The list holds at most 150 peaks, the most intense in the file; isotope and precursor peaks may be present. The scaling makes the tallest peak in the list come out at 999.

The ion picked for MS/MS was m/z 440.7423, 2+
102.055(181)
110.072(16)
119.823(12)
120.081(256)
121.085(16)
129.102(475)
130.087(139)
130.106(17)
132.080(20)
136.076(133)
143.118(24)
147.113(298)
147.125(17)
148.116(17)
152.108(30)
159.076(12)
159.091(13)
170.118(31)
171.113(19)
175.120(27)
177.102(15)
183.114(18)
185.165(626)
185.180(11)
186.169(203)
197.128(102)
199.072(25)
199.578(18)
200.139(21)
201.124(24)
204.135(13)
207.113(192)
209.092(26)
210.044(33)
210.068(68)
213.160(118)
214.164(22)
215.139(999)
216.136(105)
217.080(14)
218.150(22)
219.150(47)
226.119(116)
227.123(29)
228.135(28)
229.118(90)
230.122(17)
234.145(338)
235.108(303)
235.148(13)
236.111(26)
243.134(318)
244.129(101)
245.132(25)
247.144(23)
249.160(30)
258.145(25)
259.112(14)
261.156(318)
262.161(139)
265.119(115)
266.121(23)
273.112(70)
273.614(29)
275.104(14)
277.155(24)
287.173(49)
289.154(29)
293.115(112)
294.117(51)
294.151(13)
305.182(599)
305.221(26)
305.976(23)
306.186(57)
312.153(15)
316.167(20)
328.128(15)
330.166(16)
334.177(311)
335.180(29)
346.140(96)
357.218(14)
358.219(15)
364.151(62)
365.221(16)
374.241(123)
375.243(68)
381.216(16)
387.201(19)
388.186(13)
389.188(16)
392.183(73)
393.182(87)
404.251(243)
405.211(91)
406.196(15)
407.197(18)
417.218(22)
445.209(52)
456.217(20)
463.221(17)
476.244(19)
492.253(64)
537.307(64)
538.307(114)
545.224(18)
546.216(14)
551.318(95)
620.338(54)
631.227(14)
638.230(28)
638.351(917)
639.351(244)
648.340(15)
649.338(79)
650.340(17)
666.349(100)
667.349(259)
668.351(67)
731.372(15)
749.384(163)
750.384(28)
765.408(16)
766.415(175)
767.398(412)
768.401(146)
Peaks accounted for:
147.113  y1 +K
234.145  y2 +S
305.182  y3 +A
404.251  y4 +V
551.318  y5 +F
638.351  y6 +S
767.398  y7 +E
243.134  b2 +LE
330.166  b3 +S
129.102  y1-H2O
130.087  y1-NH3
216.136  y2-H2O
287.173  y3-H2O
620.338  y6-H2O
749.384  y7-H2O
312.153  b3-H2O
215.139  a2
143.118  int VA-CO
159.076  int AS
171.113  int VA
199.072  int ES-H2O
207.113  int SF-CO
217.080  int ES
219.150  int FV-CO
235.108  int SF
247.144  int FV
258.145  int VAS
316.167  int SFV-H2O
334.177  int SFV
346.140  int ESF-H2O
364.151  int ESF
405.211  int SFVA
463.221  int ESFV
102.055  E immonium
120.081  F immonium
121.085  F immonium 13C
130.106  y1-H2O 13C
148.116  y1 13C
235.148  y2 13C
236.111  int SF 13C
306.186  y3 13C
335.180  int SFV 13C
639.351  y6 13C
750.384  y7-H2O 13C
768.401  y7 13C
Putative peptide: LESFVASK, probability 0.99
Elemental formula: C40H65N9O13
Monoisotopic mass: 879.4702 Da
Precursor mass error: -0.2 ppm
Share of listed intensity explained: 61%
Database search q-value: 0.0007
Organism: Clostridioides difficile
Order not shown by the fragments: none

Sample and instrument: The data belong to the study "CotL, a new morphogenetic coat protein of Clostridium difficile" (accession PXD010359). Biological source: Clostridioides difficile 630. Recorded for this sample: strain: 630; material: spores; extract: total spore proteins, urea 8 M. The digesting enzyme was trypsin. How were the spectra acquired? On Q Exactive HF, using HCD.